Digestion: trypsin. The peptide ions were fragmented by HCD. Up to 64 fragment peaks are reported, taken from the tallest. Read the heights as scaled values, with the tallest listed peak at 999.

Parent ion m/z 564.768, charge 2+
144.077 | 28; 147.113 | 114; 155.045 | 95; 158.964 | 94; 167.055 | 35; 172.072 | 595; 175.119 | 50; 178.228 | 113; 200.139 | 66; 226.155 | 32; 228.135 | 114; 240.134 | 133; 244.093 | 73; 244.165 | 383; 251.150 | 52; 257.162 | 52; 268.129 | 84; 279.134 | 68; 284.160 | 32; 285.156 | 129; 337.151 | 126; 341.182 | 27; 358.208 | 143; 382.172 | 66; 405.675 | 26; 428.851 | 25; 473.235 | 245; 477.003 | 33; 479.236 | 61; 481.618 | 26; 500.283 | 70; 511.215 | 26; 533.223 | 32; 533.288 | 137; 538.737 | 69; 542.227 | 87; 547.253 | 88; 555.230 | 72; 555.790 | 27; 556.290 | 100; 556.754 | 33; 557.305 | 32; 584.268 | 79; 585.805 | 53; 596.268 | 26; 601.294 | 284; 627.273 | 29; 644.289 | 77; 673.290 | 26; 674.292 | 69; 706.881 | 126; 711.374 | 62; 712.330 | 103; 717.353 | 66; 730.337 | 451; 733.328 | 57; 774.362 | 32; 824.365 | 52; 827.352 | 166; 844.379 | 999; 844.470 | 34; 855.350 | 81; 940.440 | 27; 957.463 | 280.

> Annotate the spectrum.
{"a2": 144.077, "y1": 147.113, "b2-NH3": 155.045, "b2": 172.072, "int NL-CO": 200.139, "y2-H2O": 226.155, "int NL": 228.135, "int NE": 244.093, "y2": 244.165, "a3": 257.162, "b3-NH3": 268.129, "b3": 285.156, "y3-NH3": 341.182, "y3": 358.208, "b4-NH3": 382.172, "y4": 473.235, "y8++": 479.236, "b5-NH3": 511.215, "y5-NH3": 584.268, "y5": 601.294, "y6-H2O": 712.330, "y6": 730.337, "y7-NH3": 827.352, "y7": 844.379, "y8-NH3": 940.440, "y8": 957.463}

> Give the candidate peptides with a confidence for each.
GNLNEQDNPK
Reliability: 0.99

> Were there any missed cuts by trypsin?
The peptide contains none.

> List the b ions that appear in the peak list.
b2 and b3.

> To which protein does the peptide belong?
Ankyrin repeat domain 12 (Ankrd12, G5E893), residues 1641 to 1650.